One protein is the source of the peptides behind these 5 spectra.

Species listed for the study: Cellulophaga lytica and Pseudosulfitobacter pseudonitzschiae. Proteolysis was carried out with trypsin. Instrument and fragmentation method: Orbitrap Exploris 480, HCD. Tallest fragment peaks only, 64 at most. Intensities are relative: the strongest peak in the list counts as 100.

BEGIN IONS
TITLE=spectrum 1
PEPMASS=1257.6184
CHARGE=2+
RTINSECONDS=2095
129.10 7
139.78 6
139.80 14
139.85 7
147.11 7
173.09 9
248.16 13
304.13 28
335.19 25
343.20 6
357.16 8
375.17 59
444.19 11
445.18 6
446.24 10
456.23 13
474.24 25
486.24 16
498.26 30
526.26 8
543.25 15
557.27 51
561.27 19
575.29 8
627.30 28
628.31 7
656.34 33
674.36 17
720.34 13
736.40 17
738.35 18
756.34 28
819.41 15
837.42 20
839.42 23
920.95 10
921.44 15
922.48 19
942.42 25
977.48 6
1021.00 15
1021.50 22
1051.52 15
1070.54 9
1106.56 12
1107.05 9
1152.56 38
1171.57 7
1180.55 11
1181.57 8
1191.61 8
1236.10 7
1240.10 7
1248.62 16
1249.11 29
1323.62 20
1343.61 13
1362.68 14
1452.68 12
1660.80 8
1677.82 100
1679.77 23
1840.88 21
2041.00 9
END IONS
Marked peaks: y1-H2O at 129.10, y1 at 147.11, b2 at 173.09, y2 at 248.16, b3 at 304.13, y3 at 335.19, b4-H2O at 357.16, b4 at 375.17, a5 at 446.24, b5-H2O at 456.23, b5 at 474.24, y4 at 498.26, int. PKEGN at 526.26, b6 at 561.27, y5 at 627.30, b7-H2O at 656.34, b7 at 674.36, y6 at 756.34, b8-H2O at 819.41, b8 at 837.42, y14++ at 839.42, y15++ at 920.95, y7 at 942.42, y16++ at 977.48, y17++ at 1021.00, y17++ iso1 at 1021.50, y18++ at 1070.54, y9 at 1152.56, y20++ at 1171.57, b11 at 1191.61, b12 at 1248.62, precursor-NH3++ at 1249.11, y11 at 1323.62, b13 at 1362.68, y12 at 1452.68, y14-NH3 at 1660.80, y14 at 1677.82, y15 at 1840.88, y17 at 2041.00
First choice: TAMAVSLYPKEGNPLWEEYSTK
Confidence in the match: confident

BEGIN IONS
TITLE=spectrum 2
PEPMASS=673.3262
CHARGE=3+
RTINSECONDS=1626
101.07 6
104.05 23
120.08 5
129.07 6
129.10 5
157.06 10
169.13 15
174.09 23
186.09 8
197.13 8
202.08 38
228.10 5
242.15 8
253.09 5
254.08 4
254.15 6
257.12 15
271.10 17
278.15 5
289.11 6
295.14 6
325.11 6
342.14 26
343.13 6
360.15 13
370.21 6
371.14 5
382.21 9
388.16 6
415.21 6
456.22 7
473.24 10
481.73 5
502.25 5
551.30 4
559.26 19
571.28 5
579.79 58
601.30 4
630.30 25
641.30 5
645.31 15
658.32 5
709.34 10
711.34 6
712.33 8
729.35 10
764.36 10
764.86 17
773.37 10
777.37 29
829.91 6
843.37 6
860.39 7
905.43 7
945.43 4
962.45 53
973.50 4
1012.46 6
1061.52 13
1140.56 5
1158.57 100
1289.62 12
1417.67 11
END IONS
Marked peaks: immonium Q at 101.07, immonium M at 104.05, immonium F at 120.08, int. GA at 129.07, y1-H2O at 129.10, int. PV-CO at 169.13, a2 at 174.09, int. QG at 186.09, int. PV at 197.13, b2 at 202.08, int. LQ at 242.15, int. PVG at 254.15, int. QGA at 257.12, b3-H2O at 271.10, y2 at 278.15, b3 at 289.11, b4-H2O at 342.14, b4-NH3 at 343.13, b4 at 360.15, int. ALQG at 370.21, int. PVGQ at 382.21, int. QGAM at 388.16, y3 at 415.21, b5 at 473.24, y9++ at 481.73, y4 at 502.25, y5 at 559.26, y11-NH3++ at 571.28, y11++ at 579.79, b6 at 601.30, y6 at 630.30, y12++ at 645.31, b7 at 658.32, y14++ at 709.34, b8-H2O at 711.34, b8-NH3 at 712.33, b8 at 729.35, y15-H2O++ at 764.36, y15-NH3++ at 764.86, y15++ at 773.37, y7 at 777.37, y16++ at 829.91, b9-NH3 at 843.37, b9 at 860.39, y8 at 905.43, y9-NH3 at 945.43, y9 at 962.45, y10 at 1061.52, y11-H2O at 1140.56, y11 at 1158.57, y12 at 1289.62, y14 at 1417.67
First choice: NSSALQGAMPVGQFAGSHMK
Confidence in the match: confident

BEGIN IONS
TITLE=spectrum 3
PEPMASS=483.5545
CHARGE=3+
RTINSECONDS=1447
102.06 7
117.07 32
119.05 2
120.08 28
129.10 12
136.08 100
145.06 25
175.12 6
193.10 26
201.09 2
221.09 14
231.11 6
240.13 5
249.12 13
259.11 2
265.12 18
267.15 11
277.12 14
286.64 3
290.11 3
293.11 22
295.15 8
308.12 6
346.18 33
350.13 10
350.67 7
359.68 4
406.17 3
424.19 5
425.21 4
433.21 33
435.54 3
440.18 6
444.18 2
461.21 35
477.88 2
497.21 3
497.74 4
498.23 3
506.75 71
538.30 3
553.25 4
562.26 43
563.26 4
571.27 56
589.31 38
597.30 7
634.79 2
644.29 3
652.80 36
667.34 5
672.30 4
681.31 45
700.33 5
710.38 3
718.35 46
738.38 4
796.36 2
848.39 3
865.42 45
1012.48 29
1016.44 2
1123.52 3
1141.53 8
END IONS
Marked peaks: immonium E at 102.06, a2 at 117.07, immonium F at 120.08, immonium Y at 136.08, b2 at 145.06, y1 at 175.12, int. GY-CO at 193.10, int. GY at 221.09, y4++ at 231.11, int. EF-CO at 249.12, int. EF-H2O at 259.11, int. YE-CO at 265.12, int. EF at 277.12, y5-NH3++ at 286.64, b3-H2O at 290.11, int. YE at 293.11, y5++ at 295.15, b3 at 308.12, y3 at 346.18, int. GYE at 350.13, y6-H2O++ at 350.67, y6++ at 359.68, int. EFF-H2O at 406.17, int. EFF at 424.19, y7++ at 433.21, y10+++ at 435.54, int. YEF at 440.18, y4-NH3 at 444.18, y4 at 461.21, int. GYEF at 497.21, y8-H2O++ at 497.74, y8-NH3++ at 498.23, y8++ at 506.75, y9-H2O++ at 562.26, y9++ at 571.27, y5 at 589.31, y10-NH3++ at 644.29, y10++ at 652.80, y11-H2O++ at 672.30, y11++ at 681.31, y6 at 718.35, y7-NH3 at 848.39, y7 at 865.42, y8 at 1012.48, y9-H2O at 1123.52, y9 at 1141.53
First choice: SGYEFFEKDGNR
Confidence in the match: confident

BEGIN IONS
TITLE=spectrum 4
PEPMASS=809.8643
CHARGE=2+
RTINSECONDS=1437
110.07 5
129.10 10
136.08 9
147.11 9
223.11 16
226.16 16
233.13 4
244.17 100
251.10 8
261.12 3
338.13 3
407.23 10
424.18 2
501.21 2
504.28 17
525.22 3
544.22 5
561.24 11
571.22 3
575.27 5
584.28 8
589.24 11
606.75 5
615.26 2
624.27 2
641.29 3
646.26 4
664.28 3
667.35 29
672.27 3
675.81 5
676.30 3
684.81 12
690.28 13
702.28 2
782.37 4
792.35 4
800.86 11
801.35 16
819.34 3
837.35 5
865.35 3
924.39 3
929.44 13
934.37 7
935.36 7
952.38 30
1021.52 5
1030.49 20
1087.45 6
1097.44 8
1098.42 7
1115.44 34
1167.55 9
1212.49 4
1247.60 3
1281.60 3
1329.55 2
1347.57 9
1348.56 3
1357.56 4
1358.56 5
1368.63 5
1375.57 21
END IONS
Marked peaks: immonium H at 110.07, y1-H2O at 129.10, immonium Y at 136.08, y1 at 147.11, a2 at 223.11, y2-H2O at 226.16, int. YP-CO at 233.13, y2 at 244.17, b2 at 251.10, int. YP at 261.12, b3 at 338.13, y3 at 407.23, int. YPY at 424.18, int. HTFD at 501.21, y4 at 504.28, a5 at 561.24, b5-H2O at 571.22, y9-H2O++ at 575.27, y9++ at 584.28, b5 at 589.24, b10++ at 606.75, y10++ at 641.29, y5 at 667.35, b6-H2O at 672.27, y11-H2O++ at 675.81, y11-NH3++ at 676.30, y11++ at 684.81, b6 at 690.28, y6 at 782.37, precursor-H2O++ at 800.86, precursor-NH3++ at 801.35, b7-H2O at 819.34, b7 at 837.35, a8 at 924.39, y7 at 929.44, b8-H2O at 934.37, b8-NH3 at 935.36, b8 at 952.38, y8 at 1030.49, a9 at 1087.45, b9-H2O at 1097.44, b9-NH3 at 1098.42, b9 at 1115.44, y9 at 1167.55, b10 at 1212.49, y10 at 1281.60, a11 at 1347.57, b11-H2O at 1357.56, b11-H2O iso1 at 1358.56, y11 at 1368.63, b11 at 1375.57
First choice: SYSNHTFDYPYPK
Confidence in the match: confident

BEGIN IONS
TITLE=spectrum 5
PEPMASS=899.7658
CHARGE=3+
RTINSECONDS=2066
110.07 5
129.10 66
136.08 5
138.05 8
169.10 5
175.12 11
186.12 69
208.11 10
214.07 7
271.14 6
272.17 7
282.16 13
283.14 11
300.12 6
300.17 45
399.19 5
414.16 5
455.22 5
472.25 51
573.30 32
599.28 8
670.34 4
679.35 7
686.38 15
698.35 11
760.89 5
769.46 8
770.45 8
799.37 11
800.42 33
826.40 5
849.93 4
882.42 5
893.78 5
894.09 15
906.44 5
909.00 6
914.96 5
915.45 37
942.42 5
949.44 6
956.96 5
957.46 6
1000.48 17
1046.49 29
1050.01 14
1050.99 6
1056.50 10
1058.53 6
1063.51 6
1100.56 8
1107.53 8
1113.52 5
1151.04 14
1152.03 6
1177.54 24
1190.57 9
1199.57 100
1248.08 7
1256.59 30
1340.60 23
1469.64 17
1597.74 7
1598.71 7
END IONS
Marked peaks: immonium Y at 136.08, b2-NH3 at 169.10, y1 at 175.12, b2 at 186.12, a3 at 272.17, b3-H2O at 282.16, b3-NH3 at 283.14, int. PSD at 300.12, b3 at 300.17, int. PSDV at 399.19, int. NPSD at 414.16, y4-NH3 at 455.22, y4 at 472.25, y5 at 573.30, b6 at 599.28, b13-H2O++ at 670.34, b13++ at 679.35, y6 at 686.38, b7 at 698.35, b14++ at 760.89, y13++ at 799.37, y7 at 800.42, b15++ at 826.40, precursor-NH3+++ at 894.09, y15++ at 906.44, y8 at 915.45, b17++ at 949.44, y16++ at 956.96, y16++ iso1 at 957.46, y17++ at 1000.48, y9 at 1046.49, y18++ at 1050.01, b11 at 1100.56, y19++ at 1107.53, b20++ at 1113.52, y20++ at 1151.04, y10 at 1177.54, y21-H2O++ at 1190.57, y21++ at 1199.57, y22-NH3++ at 1248.08, y22++ at 1256.59, y11 at 1340.60, y12 at 1469.64, y13 at 1597.74
First choice: GKNPSDVSTTLKEYMMDNLTPAER
Confidence in the match: confident

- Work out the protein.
  Putative aminopeptidase (Celly_0601, F0RAP3, Cellulophaga lytica).

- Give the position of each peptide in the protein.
  NSSALQGAMPVGQFAGSHMK (120-139), SGYEFFEKDGNR (203-214), TAMAVSLYPKEGNPLWEEYSTK (350-371), SYSNHTFDYPYPK (379-391), GKNPSDVSTTLKEYMMDNLTPAER (645-668).

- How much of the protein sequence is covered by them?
  12%, that is 91 of 769 residues.